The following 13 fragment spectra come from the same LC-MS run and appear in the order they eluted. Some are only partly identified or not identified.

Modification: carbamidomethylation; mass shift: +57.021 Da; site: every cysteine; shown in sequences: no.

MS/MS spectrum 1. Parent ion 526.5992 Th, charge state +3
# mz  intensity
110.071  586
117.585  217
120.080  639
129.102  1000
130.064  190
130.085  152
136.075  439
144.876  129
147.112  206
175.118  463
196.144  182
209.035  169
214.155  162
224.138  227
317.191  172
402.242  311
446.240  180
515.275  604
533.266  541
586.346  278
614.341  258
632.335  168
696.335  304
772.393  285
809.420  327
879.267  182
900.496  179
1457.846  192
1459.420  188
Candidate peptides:
* RLMNVQGM(ox)TEGGLR - 0.90
Formula: C63H112N22O21S2 | Matched intensity: 26% | Bonds covered: 5 of 13 | From protein: FeS cluster assembly protein (iscA, A0A0K2GJ83) | Species: Nitrospira moscoviensis | Residues whose order the peaks leave open: R1-N4, Q6-M8, T9-E10, G11-L13
Marked peaks:
175.118	y1
402.242	y4
515.275	b4
586.346	a5
614.341	b5
632.335	y6
772.393	y8-CH4SO

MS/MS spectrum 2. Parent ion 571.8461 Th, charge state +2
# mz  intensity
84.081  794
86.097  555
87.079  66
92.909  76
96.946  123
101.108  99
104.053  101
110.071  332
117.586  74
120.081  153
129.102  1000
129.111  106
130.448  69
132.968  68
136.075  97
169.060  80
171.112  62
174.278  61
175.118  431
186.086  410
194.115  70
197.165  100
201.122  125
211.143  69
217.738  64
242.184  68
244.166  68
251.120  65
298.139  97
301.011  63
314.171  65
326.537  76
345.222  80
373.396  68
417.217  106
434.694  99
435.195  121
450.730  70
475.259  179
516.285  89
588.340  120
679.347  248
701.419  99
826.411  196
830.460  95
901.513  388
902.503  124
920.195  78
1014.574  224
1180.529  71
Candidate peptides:
* KLAELLGGSVR - 0.99
Formula: C50H91N15O15 | Matched intensity: 40% | Bonds covered: 7 of 10 | From protein: histidine kinase (NITMOv2_2683, A0A0K2GDR0) | Species: Nitrospira moscoviensis | Residues whose order the peaks leave open: G7-V10
Marked peaks:
84.081	imm. K-NH3
86.097	imm. L/I
101.108	a1
129.111	imm. R
175.118	y1
242.184	b2
314.171	int(LAE)
475.259	y5
588.340	y6
701.419	y7
830.460	y8
901.513	y9
1014.574	y10
Probable second peptide in the scan: ANMFYVNQR (2+), giving b2 186.086, y3 417.217, y4 516.285, y5 679.347, y6 826.411

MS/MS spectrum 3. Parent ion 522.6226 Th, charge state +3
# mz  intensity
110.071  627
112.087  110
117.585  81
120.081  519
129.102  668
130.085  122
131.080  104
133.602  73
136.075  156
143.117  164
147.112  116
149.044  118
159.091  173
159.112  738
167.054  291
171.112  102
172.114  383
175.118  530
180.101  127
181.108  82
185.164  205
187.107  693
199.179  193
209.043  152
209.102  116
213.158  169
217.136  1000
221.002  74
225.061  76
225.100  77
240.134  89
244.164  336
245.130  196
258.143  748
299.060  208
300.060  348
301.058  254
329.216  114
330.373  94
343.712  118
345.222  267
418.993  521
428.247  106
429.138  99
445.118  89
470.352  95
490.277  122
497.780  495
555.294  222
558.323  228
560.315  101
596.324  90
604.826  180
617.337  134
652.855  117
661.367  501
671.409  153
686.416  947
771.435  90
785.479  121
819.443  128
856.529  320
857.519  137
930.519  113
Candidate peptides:
* MILVDHQIRDAVR - 0.99
Formula: C67H116N22O19S | Matched intensity: 27% | Bonds covered: 6 of 12 | From protein: Putative dCTP deaminase (NITMOv2_3786, A0A0K2GHR9) | Species: Nitrospira moscoviensis | Residues whose order the peaks leave open: M1-I2, H6-D10, A11-V12
Marked peaks:
110.071	imm. H
112.087	imm. R-NH3
175.118	y1
217.136	a2
245.130	b2
345.222	y3
497.780	y8 2+
555.294	y9 2+
604.826	y10 2+
652.855	y11-NH3 2+
661.367	y11 2+

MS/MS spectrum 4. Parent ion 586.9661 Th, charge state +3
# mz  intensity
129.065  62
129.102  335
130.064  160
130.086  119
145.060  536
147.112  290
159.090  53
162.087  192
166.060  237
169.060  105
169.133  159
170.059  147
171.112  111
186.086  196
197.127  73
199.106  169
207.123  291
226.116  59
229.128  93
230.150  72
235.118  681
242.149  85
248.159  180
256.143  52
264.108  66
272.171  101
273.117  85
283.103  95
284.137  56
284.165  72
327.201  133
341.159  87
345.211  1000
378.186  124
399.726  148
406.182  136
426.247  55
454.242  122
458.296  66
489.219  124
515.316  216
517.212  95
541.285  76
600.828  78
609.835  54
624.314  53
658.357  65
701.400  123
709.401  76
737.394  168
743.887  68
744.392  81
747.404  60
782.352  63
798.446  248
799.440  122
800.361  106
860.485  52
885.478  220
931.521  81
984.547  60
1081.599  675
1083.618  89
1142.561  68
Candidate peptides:
* SGQGNPHPVSPWGLPTK - 0.99
Formula: C79H119N23O23 | Matched intensity: 71% | Bonds covered: 14 of 16 | From protein: Large ribosomal subunit protein uL2 (rplB, A0A0K2GAK5) | Species: Nitrospira moscoviensis | Residues whose order the peaks leave open: S1-G2, G4-N5
Marked peaks:
129.102	y1-H2O
130.086	y1-NH3
145.060	b2
147.112	y1
159.090	imm. W
169.133	int(PV-CO)
171.112	int(GL)
186.086	int(GQ)
197.127	int(PV)
199.106	int(PT)
207.123	int(PH-CO)
230.150	y2-H2O
235.118	int(PH)
248.159	y2
256.143	int(PW-CO)
273.117	b3
284.137	int(PW)
327.201	y3-H2O
341.159	int(PWG)
345.211	y3
399.726	y7 2+
406.182	int(GNPH)
454.242	int(PWGL)
458.296	y4
515.316	y5
600.828	y11-H2O 2+
609.835	y11 2+
624.314	int(PVSPWG)
658.357	y12 2+
701.400	y6
743.887	y14 2+
744.392	y14 2+ iso1
798.446	y7
885.478	y8
984.547	y9
1081.599	y10

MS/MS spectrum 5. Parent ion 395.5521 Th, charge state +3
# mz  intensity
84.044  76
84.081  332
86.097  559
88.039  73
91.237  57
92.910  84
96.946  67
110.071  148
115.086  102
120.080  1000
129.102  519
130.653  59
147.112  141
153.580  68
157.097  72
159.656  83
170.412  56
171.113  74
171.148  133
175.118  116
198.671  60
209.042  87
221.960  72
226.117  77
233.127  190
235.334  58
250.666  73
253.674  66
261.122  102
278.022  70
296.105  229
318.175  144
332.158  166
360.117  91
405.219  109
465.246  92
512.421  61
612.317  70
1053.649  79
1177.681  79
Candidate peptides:
* LKPYAFFGNK - 0.90
Formula: C59H85N13O13 | Matched intensity: 55% | Bonds covered: 4 of 9 | From protein: phenylalanine--tRNA ligase (pheT, A0A0K2G731) | Species: Nitrospira moscoviensis | Residues whose order the peaks leave open: L1-A5, G8-N9
Marked peaks:
84.081	imm. K-NH3
86.097	imm. L/I
120.080	imm. F
129.102	y1-H2O
147.112	y1
233.127	y4 2+
318.175	y3
332.158	int(PYA)
465.246	y4
612.317	y5

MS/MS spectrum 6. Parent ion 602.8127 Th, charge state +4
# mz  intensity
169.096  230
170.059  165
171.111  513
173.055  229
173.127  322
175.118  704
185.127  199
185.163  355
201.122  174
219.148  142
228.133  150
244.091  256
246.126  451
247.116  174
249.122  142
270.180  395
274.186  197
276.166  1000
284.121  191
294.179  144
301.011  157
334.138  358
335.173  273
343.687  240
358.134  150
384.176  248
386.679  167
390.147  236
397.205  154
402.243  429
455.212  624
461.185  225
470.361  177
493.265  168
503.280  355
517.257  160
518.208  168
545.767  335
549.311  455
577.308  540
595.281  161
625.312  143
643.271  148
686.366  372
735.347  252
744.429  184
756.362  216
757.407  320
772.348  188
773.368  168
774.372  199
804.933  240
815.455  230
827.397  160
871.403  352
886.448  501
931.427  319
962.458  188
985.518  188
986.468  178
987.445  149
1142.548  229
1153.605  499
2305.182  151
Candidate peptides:
* IGVIADTHGLYDPAVEAHFAGVR - 0.99
Formula: C109H166N30O32 | Matched intensity: 36% | Bonds covered: 11 of 22 | From protein: Phosphoesterase (NITMOv2_4559, A0A0K2GJ10) | Species: Nitrospira moscoviensis | Residues whose order the peaks leave open: I1-G2, I4-D12, P13-A14, A20-G21
Marked peaks:
171.111	b2
175.118	y1
228.133	int(AGV)
270.180	b3
274.186	y2
284.121	int(DPA)
335.173	y6-NH3 2+
343.687	y6 2+
397.205	int(PAVE)
402.243	y4
493.265	y9 2+
549.311	y5
577.308	y11 2+
686.366	y6
757.407	y7
886.448	y8
985.518	y9
1153.605	y11

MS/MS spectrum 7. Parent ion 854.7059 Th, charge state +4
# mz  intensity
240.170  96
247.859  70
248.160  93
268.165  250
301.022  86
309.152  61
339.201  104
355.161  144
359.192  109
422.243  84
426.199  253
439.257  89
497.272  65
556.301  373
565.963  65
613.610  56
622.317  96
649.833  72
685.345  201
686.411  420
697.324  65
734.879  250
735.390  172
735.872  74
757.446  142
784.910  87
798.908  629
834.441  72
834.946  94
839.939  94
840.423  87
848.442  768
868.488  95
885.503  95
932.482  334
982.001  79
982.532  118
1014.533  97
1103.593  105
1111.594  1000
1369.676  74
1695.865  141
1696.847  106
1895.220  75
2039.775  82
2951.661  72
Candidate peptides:
* KVEITSQNHNFAVQVPAVATGIPEQAPVIETK - 0.90
Formula: C152H247N41O48 | Matched intensity: 76% | Bonds covered: 12 of 31 | From protein: Carbamoyl phosphate synthase small chain (carA, A0A0K2GGG2) | Species: Nitrospira moscoviensis | Residues whose order the peaks leave open: K1-F11, P16-A17, V18-I22, P27-E30, T31-K32
Marked peaks:
248.160	y2
268.165	int(VPA)
339.201	b3-H2O
355.161	int(PEQ)
359.192	y3-H2O
426.199	int(PEQA)
439.257	int(PVIE)
497.272	int(PAVATG)
556.301	y10 2+
565.963	b15 3+
622.317	int(PEQAPV)
649.833	b11 2+
685.345	b12 2+
686.411	y6
734.879	b13 2+
757.446	y7
798.908	b14 2+
839.939	b15-NH3 2+
848.442	b15 2+
885.503	y8
932.482	b17 2+
1014.533	y9
1111.594	y10
1369.676	b12
1695.865	b15

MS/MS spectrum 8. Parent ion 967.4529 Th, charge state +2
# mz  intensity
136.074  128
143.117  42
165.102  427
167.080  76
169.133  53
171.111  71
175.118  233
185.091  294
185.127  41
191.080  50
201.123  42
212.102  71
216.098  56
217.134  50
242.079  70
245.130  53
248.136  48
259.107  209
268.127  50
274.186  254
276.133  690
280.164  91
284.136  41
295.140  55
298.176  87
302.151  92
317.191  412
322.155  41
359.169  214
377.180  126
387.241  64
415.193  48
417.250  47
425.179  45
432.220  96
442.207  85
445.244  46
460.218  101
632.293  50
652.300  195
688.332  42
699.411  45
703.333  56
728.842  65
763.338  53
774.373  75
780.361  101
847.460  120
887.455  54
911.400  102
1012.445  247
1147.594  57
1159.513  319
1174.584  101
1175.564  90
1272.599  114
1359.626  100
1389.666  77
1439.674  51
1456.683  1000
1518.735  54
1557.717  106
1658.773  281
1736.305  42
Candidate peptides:
* FQTTPSLFTMQGYDAAR - 0.99
Formula: C86H128N22O27S | Matched intensity: 68% | Bonds covered: 13 of 16 | From protein: Putative Extracellular ligand-binding receptor (NITMOv2_3703, A0A0K2GGK7) | Species: Nitrospira moscoviensis | Residues whose order the peaks leave open: F1-Q2, G12-Y13
Marked peaks:
136.074	imm. Y
167.080	int(PS-H2O)
175.118	y1
185.091	int(PS)
201.123	int(SL)
248.136	a2
259.107	b2-NH3
276.133	b2
280.164	int(PSL-H2O)
298.176	int(PSL)
317.191	y3
359.169	b3-H2O
377.180	b3
415.193	y4-NH3
432.220	y4
445.244	int(PSLF)
460.218	b4-H2O
652.300	y6
728.842	y13 2+
763.338	y7-NH3
780.361	y7
911.400	y8
1012.445	y9
1159.513	y10
1272.599	y11
1359.626	y12
1456.683	y13
1557.717	y14
1658.773	y15
Probable second peptide in the scan: LMGIESQGMVLAAGDADVR (2+), giving b2 245.130, y2 274.186, b3 302.151, y6 632.293, y7 703.333, y8 774.373, y9 887.455, y12 1174.584, y14 1389.666

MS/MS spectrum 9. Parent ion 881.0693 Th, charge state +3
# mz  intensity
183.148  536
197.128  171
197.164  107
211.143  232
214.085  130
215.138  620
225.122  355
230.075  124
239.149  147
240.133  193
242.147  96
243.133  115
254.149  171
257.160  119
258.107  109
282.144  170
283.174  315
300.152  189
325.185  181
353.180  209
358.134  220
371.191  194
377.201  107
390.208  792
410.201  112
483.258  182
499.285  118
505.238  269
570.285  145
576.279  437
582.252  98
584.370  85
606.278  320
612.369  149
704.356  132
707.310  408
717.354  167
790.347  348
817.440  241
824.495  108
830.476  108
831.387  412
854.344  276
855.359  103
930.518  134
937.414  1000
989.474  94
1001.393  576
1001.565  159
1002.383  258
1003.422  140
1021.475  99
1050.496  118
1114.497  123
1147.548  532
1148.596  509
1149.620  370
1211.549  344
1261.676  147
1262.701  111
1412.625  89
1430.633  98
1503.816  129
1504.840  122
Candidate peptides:
* ELGAGGDPGKAESFNPIFM(ox)MADSGAR - 0.90
Formula: C112H173N31O39S2 | Matched intensity: 52% | Bonds covered: 10 of 25 | From protein: DNA-directed RNA polymerase subunit beta' (rpoC, A0A0K2G9J9) | Species: Nitrospira moscoviensis | Residues whose order the peaks leave open: E1-L2, G5-D7, P8-N15, I17-F18, M20-A21, S23-R26
Marked peaks:
215.138	a2
225.122	b2-H2O
230.075	int(GGD)
242.147	int(LGA)
243.133	b2
282.144	b3-H2O
283.174	int(PGK)
300.152	b3
325.185	int(NPI)
353.180	b4-H2O
371.191	b4
390.208	y4
410.201	b5-H2O
505.238	y5
570.285	int(PGKAES)
582.252	b7-H2O
606.278	y11 2+
707.310	y7
790.347	y8-CH4SO
854.344	y8
937.414	y9-CH4SO
989.474	y19-CH4SO 2+
1021.475	y19 2+
1050.496	y10-CH4SO
1114.497	y10
1147.548	y11-CH4SO
1211.549	y11
1412.625	b15-H2O
1430.633	b15
Probable second peptide in the scan: KQELIFAILQAQTEK (2+), giving b2 257.160, y3 377.201, b4 499.285, b5 612.369, y6 704.356, y7 817.440, b7 830.476, y8 930.518, y9 1001.565

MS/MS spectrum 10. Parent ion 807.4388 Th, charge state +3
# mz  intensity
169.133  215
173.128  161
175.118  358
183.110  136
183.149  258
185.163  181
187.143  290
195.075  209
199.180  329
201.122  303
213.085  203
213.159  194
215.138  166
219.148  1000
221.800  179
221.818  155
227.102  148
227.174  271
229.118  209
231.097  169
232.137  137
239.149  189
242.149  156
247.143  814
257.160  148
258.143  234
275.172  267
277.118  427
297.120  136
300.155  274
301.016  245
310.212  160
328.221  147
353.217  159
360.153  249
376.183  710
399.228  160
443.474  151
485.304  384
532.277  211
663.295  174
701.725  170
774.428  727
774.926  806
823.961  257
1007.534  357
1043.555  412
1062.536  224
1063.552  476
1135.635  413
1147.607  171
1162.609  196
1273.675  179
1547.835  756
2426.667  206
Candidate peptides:
* VFEVLDAVPEVADRPGAVAPIQK - 0.90
Formula: C110H178N28O33 | Matched intensity: 41% | Bonds covered: 6 of 22 | From protein: Multidrug resistance ABC transporter ATP-binding and permease (NITMOv2_2407, A0A0K2GDZ0) | Species: Nitrospira moscoviensis | Residues whose order the peaks leave open: V1-F2, V4-A7, P9-A19, P20-I21, Q22-K23
Marked peaks:
219.148	a2
242.149	int(AVA)
247.143	b2
257.160	y2-H2O
258.143	y2-NH3
275.172	y2
300.155	int(LDA)
376.183	b3
485.304	y4
774.428	y15 2+
774.926	y15 2+ iso1
823.961	y16 2+
1547.835	y15

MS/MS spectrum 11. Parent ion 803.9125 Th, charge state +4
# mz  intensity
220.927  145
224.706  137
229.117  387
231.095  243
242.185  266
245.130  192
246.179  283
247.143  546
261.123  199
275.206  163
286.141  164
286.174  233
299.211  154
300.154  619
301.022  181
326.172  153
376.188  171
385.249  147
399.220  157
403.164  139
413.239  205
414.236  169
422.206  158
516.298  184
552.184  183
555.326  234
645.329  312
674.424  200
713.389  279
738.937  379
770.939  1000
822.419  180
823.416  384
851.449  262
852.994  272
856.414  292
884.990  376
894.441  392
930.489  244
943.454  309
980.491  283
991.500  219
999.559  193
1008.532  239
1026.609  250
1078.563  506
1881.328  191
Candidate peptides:
* VFIDGTFYGDTDILDPM(ox)AAKGEIEPLLKK - 0.60
* something unlisted - 0.40
Marked peaks:
247.143	b2
275.206	y2
300.154	int(GEI)
326.172	int(LDP)
738.937	y14-CH4SO 2+
770.939	y14 2+
852.994	y16-CH4SO 2+
884.990	y16 2+
943.454	b8
1026.609	y9

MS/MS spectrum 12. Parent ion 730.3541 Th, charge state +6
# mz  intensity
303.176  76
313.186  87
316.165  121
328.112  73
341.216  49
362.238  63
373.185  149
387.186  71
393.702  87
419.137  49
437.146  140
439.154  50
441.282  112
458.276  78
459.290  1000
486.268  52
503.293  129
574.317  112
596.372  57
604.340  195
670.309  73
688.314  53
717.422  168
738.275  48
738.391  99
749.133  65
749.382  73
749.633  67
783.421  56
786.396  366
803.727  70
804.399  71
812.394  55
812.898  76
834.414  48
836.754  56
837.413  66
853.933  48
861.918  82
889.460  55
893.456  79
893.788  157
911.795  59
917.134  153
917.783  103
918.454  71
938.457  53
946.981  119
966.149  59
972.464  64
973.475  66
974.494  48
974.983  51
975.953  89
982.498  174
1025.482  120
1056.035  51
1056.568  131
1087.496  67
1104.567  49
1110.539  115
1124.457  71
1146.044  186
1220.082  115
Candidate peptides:
* GTEVTAEFCEFLPFAGIVVNTRPFKVENHDADPDDPKSK - 0.90
Formula: C195H294N50O63S | Matched intensity: 55% | Bonds covered: 15 of 38 | From protein: Rhamnogalacturonan lyase domain-containing protein (NITMOv2_3655, A0A0K2GHF5) | Species: Nitrospira moscoviensis | Residues whose order the peaks leave open: G1-V4, T5-E7, F8-E10, F11-P13, G16-I17, V19-R22, P23-H29, A31-D32, P33-D34, K37-K39
Marked peaks:
313.186	int(VVN)
316.165	int(PFA)
328.112	int(DPD)
341.216	int(AGIV)
362.238	y3
373.185	int(PFAG)
387.186	b4
393.702	y7 2+
419.137	int(EFC-H2O)
437.146	int(EFC)
439.154	int(HDAD)
441.282	y4-H2O
459.290	y4
486.268	int(PFAGI)
574.317	y5
670.309	b7-H2O
688.314	b7
786.396	y7
803.727	y21 3+
836.754	y22 3+
893.456	y24 3+
893.788	y24 3+ iso1
917.134	y25 3+
966.149	y26 3+
972.464	y9
973.475	y9 iso1
1087.496	y10
1124.457	b10
1220.082	b22 2+

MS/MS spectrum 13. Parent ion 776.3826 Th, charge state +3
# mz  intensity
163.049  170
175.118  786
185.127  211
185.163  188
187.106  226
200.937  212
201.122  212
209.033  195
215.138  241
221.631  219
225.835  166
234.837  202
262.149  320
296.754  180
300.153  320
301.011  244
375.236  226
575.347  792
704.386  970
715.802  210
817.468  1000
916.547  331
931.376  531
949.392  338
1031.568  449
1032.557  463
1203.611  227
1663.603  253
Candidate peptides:
* VPNYASDDSYALDVLESILSR - 0.90
Formula: C102H159N25O37 | Matched intensity: 66% | Bonds covered: 9 of 20 | From protein: Putative Zn-dependent peptidase, M16 family (NITMOv2_4176, A0A0K2GHZ8) | Species: Nitrospira moscoviensis | Residues whose order the peaks leave open: V1-S9, Y10-L12, S17-I18
Marked peaks:
175.118	y1
185.127	int(AL)
201.122	int(SI)
262.149	y2
300.153	int(ALD)
375.236	y3
575.347	y5
704.386	y6
817.468	y7
916.547	y8
931.376	b9-H2O
949.392	b9
1031.568	y9

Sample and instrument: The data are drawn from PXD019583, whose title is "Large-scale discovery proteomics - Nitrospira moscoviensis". Biological source: Nitrospira moscoviensis. Recorded for this sample: run type: fraction series; strain: M-1; genome: NZ_CP011801.1; material: cells; medium: NOB mineral salts medium with nitrite; setting: membrane bioreactor, steady state; extract: soluble protein fraction, high pH reversed-phase fractionated; fraction: high pH fraction 6. Proteins were digested with trypsin. The measurements were made on Q Exactive.